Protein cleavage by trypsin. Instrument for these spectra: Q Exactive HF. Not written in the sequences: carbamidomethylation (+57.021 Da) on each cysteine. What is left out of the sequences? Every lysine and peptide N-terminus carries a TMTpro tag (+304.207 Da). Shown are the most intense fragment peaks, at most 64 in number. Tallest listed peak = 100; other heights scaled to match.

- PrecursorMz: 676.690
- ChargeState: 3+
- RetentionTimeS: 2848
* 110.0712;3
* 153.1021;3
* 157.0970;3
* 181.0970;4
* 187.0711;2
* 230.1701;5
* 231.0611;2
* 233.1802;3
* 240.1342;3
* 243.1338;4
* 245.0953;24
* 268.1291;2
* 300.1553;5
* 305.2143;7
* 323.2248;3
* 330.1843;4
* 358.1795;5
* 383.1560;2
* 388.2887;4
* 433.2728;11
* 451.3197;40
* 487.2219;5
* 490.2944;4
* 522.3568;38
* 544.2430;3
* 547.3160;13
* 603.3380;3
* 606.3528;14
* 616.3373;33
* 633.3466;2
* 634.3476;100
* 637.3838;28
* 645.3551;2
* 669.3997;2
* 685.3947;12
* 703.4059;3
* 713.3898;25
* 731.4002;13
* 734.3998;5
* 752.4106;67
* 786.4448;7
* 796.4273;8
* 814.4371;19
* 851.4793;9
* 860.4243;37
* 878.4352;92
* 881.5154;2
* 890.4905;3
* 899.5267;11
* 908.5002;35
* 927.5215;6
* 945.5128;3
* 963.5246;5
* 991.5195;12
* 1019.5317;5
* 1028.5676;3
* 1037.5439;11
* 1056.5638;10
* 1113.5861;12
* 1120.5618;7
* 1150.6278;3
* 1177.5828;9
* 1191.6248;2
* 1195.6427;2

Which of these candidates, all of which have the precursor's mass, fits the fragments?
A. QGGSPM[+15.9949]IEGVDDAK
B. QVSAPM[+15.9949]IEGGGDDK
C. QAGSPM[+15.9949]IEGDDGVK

A

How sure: 99%
Annotated peaks: 451.32 = y1, 522.36 = y2, 637.38 = y3, 752.41 = y4, 851.48 = y5, 908.50 = y6, 1037.54 = y7, 1150.63 = y8, 433.27 = b1, 490.29 = b2, 547.32 = b3, 634.35 = b4, 731.40 = b5, 878.44 = b6, 991.52 = b7, 1120.56 = b8, 1177.58 = b9, 734.40 = y4-H2O, 890.49 = y6-H2O, 1019.53 = y7-H2O, 616.34 = b4-H2O, 713.39 = b5-H2O, 814.44 = b6-CH4SO, 860.42 = b6-H2O, 927.52 = b7-CH4SO, 1056.56 = b8-CH4SO, 1113.59 = b9-CH4SO, 606.35 = a4, 703.41 = a5, 963.52 = a7, 157.10 = GV internal, 187.07 = EG internal, 231.06 = DD internal, 243.13 = IE internal, 245.10 = PM[+15.9949] internal, 300.16 = IEG internal, 358.18 = PM[+15.9949]I internal, 487.22 = PM[+15.9949]IE internal, 544.24 = PM[+15.9949]IEG internal, 305.21 = whole tag